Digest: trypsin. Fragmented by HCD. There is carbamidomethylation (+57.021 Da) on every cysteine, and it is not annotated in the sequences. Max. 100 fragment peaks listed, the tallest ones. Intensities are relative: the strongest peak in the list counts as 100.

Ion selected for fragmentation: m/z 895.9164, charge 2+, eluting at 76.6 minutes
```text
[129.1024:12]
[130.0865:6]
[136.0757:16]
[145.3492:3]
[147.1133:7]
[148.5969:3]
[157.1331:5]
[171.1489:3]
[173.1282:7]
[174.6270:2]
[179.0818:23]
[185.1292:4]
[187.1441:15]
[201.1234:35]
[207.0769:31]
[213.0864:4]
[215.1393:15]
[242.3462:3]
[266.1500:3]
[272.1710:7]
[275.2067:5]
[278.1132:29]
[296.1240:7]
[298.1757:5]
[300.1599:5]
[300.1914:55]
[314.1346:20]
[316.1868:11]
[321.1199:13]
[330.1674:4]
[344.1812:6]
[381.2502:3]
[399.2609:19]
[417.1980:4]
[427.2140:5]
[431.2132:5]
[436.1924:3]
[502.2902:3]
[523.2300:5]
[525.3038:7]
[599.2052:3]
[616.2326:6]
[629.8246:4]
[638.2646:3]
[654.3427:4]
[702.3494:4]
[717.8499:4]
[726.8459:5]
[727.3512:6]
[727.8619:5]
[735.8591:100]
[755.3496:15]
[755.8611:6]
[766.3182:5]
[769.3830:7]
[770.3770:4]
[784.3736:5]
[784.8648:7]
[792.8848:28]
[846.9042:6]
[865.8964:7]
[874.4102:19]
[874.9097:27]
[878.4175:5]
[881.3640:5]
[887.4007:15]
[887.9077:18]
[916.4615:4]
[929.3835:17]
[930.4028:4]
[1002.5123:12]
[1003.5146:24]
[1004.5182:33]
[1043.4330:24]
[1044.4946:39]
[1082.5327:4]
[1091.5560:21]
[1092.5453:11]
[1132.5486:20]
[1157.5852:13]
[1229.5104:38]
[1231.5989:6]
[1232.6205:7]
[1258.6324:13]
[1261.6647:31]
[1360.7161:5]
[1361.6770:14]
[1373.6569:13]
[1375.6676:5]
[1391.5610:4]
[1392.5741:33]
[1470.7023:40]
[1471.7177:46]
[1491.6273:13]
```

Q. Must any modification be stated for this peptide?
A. Yes. Reportable: carbamylation on the N-terminus.

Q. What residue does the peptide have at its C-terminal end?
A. Lysine (K)

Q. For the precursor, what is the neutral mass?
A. 1789.818 Da, from (m/z − 1.00728) × 2.

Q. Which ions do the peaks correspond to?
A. 147.1133 -> y1 | 275.2067 -> y2 | 525.3038 -> y4 | 654.3427 -> y5 | 769.3830 -> y6 | 1044.4946 -> y8 | 1157.5852 -> y9 | 1258.6324 -> y10 | 629.8246 -> y10²⁺ | 1373.6569 -> y11 | 1470.7023 -> y12 | 735.8591 -> y12²⁺ | 792.8848 -> y13²⁺ | 207.0769 -> b1 | 321.1199 -> b2 | 129.1024 -> y1-H2O | 130.0865 -> y1-NH3 | 726.8459 -> y12-H2O²⁺ | 727.3512 -> y12-NH3²⁺ | 784.3736 -> y13-NH3²⁺ | 616.2326 -> b5-H2O | 179.0818 -> a1 | 887.4007 -> precursor-NH3²⁺ | 296.1240 -> internal-PDT-H2O | 314.1346 -> internal-PDT | 330.1674 -> internal-DTL | 702.3494 -> internal-PDTLFQ | 136.0757 -> immonium Y | 887.9077 -> precursor-NH3²⁺ iso1 | 1471.7177 -> y12 iso1

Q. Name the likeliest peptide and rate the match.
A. [Carbamyl]-YNPDTLFQDESYKK (99%)

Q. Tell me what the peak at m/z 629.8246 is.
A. mz=629.8246; ion=y10²⁺; description=the last 10 residues (TLFQDESYKK), charge 2+

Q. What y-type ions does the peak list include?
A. y1, y2, y4, y5, y6, y8, y9, y10, y11, y12 and y13.

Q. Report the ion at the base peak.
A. m/z 735.8591 is labelled y12²⁺, which refers to the last 12 residues (PDTLFQDESYKK), charge 2+.

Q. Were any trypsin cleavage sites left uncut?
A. Missed after K13; count 1.